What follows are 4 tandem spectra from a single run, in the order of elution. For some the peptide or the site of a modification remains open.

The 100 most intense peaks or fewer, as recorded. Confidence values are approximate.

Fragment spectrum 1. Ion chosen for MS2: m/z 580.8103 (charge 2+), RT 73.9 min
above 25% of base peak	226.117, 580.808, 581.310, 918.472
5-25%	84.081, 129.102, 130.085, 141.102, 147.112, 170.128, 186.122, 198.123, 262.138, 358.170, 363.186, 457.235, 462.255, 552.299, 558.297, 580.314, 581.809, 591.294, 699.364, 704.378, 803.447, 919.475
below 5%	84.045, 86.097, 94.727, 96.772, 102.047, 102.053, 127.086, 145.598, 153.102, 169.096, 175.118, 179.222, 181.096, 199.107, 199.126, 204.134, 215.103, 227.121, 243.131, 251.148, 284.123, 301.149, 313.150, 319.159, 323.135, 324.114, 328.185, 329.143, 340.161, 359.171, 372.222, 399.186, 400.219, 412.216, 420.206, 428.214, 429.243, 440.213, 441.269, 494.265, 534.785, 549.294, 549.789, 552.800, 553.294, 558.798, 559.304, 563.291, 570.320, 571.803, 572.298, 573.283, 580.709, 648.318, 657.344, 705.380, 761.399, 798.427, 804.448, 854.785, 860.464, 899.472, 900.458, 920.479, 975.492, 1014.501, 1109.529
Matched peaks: 147.112 y1+ +K, 262.138 y2+ +D, 363.186 y3+ +T, 462.255 y4+ +V, 591.294 y5+ +E, 704.378 y6+ +I, 803.447 y7+ +V, 918.472 y8+ +D, 552.299 y9++ +K[Carbamidomethyl], 358.170 b3+ +GK[Carbamidomethyl]D, 457.235 b4+ +V, 570.320 b5+ +I, 699.364 b6+ +E, 798.427 b7+ +V, 899.472 b8+ +T, 1014.501 b9+ +D, 129.102 y1-H2O+, 130.085 y1-NH3+, 573.283 y5-H2O+, 900.458 y8-H2O+, 226.117 b2-NH3+, 340.161 b3-H2O+, 440.213 b4-NH3+, 553.294 b5-NH3+, 429.243 a4+, 571.803 precursor-H2O++, 580.808 precursor++, 215.103 internal DV, 243.131 internal IE, 301.149 internal K[Carbamidomethyl]D, 328.185 internal DVI, 400.219 internal K[Carbamidomethyl]DV, 441.269 internal VIEV, 84.045 Imm-E-H2O, 84.081 Imm-K-NH3, 86.097 Imm-L/I, 102.053 Imm-E, 227.121 b2-NH3+ 13C, 359.171 b3+ 13C, 552.800 y9++ 13C, 581.310 precursor++ 13C, 581.809 precursor++ 13C2, 705.380 y6+ 13C, 804.448 y7+ 13C, 919.475 y8+ 13C, 920.479 y8+ 13C2
Possible peptides:
* GK[Carbamidomethyl]DVIEVTDK	0.45
* [Carbamidomethyl]-GKDVIEVTDK	0.20
* GKD[Carbamidomethyl]VIEVTDK	0.10
* anything else	0.25
Positional isomers that this scan does not fully resolve.

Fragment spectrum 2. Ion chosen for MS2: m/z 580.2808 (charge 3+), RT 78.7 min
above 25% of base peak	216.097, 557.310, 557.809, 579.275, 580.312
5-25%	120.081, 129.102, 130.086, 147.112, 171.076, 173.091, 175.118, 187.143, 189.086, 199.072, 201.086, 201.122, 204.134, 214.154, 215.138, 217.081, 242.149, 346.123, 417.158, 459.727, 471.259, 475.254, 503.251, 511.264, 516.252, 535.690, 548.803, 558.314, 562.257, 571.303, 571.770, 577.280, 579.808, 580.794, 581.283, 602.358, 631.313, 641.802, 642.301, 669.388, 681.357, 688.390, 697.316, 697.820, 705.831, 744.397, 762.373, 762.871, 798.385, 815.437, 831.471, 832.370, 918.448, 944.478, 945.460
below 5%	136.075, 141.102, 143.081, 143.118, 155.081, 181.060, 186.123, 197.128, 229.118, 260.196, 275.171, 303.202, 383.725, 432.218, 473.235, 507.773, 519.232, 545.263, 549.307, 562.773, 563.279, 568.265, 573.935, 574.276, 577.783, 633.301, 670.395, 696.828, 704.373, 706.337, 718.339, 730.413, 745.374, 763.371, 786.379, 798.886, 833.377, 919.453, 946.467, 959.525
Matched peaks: 147.112 y1+ +K, 204.134 y2+ +G, 303.202 y3+ +V, 730.413 y6+ +QE[Carbamidomethyl]L, 577.280 y10++, 641.802 y11++ +E, 705.831 y12++ +Q, 762.373 y13++ +L, 216.097 b2+ +SQ, 129.102 y1-H2O+, 130.086 y1-NH3+, 186.123 y2-H2O+, 696.828 y12-H2O++, 697.316 y12-NH3++, 199.072 b2-NH3+, 568.265 b5-H2O+, 577.783 y10++ 13C, 642.301 y11++ 13C, 697.820 y12-NH3++ 13C, 706.337 y12++ 13C, 762.871 y13++ 13C, 763.371 y13++ 13C2
Possible peptides:
* SQLQEGDNHQE[Carbamidomethyl]LVGK	0.65
* anything else	0.35

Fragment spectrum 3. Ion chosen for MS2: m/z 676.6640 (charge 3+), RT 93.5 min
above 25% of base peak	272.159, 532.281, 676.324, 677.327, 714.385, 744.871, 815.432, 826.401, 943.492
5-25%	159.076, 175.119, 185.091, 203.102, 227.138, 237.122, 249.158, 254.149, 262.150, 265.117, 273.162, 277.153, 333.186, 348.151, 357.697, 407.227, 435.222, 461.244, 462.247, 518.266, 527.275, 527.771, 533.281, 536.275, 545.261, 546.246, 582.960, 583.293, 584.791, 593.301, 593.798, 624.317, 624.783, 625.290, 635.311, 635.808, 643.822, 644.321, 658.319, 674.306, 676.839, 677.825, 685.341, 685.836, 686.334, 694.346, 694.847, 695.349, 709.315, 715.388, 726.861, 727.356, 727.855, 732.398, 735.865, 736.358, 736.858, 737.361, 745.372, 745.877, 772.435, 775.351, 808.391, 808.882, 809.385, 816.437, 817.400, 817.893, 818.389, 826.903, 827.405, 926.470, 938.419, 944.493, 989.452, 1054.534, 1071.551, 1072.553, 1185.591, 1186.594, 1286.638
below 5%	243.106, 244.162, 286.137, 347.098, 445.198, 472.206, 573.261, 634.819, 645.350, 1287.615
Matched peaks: 175.119 y1+ +R, 262.150 y2+ +S, 333.186 y3+ +A, 461.244 y4+ +Q, 532.281 y5+ +A, 732.398 y7+ +SL, 159.076 b2+ +SA, 272.159 b3+ +I, 435.222 b4+ +Y, 714.385 y7-H2O+, 357.697 y7-H2O++, 254.149 b3-H2O+, 244.162 a3+, 407.227 a4+, 273.162 b3+ 13C, 462.247 y4+ 13C, 533.281 y5+ 13C, 715.388 y7-H2O+ 13C
Possible peptides:
* SAIYTTTNQQM[Carbamidomethyl]SLAQASR	0.50
* anything else	0.50

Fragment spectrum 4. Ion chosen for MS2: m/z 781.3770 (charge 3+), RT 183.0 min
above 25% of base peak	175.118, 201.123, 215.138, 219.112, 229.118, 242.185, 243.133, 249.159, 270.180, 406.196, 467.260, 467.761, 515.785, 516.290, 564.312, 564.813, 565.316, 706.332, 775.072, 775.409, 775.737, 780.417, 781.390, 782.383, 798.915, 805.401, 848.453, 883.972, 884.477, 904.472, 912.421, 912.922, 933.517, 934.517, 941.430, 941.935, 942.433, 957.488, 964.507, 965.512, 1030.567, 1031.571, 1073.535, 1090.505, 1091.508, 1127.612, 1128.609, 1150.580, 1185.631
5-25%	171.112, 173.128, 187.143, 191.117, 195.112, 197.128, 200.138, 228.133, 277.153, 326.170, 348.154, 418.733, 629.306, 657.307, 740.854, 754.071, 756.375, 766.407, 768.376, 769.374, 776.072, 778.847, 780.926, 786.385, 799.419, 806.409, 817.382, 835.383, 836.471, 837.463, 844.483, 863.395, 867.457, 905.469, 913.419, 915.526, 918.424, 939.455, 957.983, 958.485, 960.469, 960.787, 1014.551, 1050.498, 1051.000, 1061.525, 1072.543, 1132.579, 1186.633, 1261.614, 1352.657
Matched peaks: 766.407 y6+, 867.457 y7+ +T, 964.507 y8+ +P, 1150.580 y9+ +W, 1352.657 y11+ +SD, 740.854 y13++ +GA, 912.421 y16++ +VED, 1050.498 y18++ +YI, 243.133 b2+ +IE, 406.196 b3+ +Y, 1132.579 y9-H2O+, 215.138 a2+, 348.154 internal FAE, 912.922 y16++ 13C, 913.419 y16++ 13C2, 965.512 y8+ 13C, 1051.000 y18++ 13C
Possible peptides:
* IEYIVEDGASDWPTFAEK[Carbamidomethyl]SK	0.50
* IEYIVEDGASDWPTFAE[Carbamidomethyl]KSK	0.15
* IEYIVEDGASDWPTFAEKSK[Carbamidomethyl]	0.05
* anything else	0.30
Positional isomers that this scan does not fully resolve.

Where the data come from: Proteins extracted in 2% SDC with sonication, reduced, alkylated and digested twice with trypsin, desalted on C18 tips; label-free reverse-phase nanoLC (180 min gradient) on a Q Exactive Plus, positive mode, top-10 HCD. Recorded for this sample: organism: Synechococcus; treatment: cyanophage infection. Proteolytic enzyme: trypsin. Fragmentation mode: HCD.